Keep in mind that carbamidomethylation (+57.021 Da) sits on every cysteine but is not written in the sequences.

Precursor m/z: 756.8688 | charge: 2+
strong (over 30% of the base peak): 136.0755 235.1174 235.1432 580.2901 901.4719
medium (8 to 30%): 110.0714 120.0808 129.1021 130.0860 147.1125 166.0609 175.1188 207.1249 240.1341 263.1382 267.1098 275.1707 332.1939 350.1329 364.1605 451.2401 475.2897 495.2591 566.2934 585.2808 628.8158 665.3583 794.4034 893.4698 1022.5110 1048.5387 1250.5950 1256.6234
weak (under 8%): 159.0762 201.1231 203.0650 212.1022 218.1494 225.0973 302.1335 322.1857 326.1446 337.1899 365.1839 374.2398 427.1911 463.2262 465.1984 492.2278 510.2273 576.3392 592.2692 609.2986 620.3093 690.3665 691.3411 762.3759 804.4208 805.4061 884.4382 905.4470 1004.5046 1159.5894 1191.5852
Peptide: YVSDFPNNTTVGAK (confident)
Precursor mass error: -1.7 ppm | Intensity explained: 54% | Bond coverage: 10 of 13 | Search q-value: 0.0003 | Measured neutral mass: 1511.723 Da
Interpreted peaks:
120.0808 imm(F)
129.1021 y1-H2O
130.0860 y1-NH3
136.0755 imm(Y)
147.1125 y1
201.1231 y2-NH3
203.0650 internal SD
212.1022 internal PN
218.1494 y2
235.1432 a2
263.1382 b2
275.1707 y3
302.1335 internal VSD
326.1446 internal PNN
350.1329 internal SDF
374.2398 y4
427.1911 internal PNNT
451.2401 y9(2+)
465.1984 b4
475.2897 y5
576.3392 y6
804.4208 y8
884.4382 y9-NH3
901.4719 y9
1048.5387 y10
1250.5950 y12
Probable second peptide in the scan: GTVPHEVEVAYGGAK (2+), giving b2 159.0762, y4 332.1939, y5 495.2591, y6 566.2934, y7 665.3583, y8 794.4034, y9 893.4698, y10 1022.5110, y12 1256.6234

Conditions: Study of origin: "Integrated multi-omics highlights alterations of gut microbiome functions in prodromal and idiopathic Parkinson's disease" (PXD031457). Sample conditions: organism: human gut metagenome; material: feces. Digestion of the proteins employed trypsin. Instrument of acquisition: Q Exactive HF.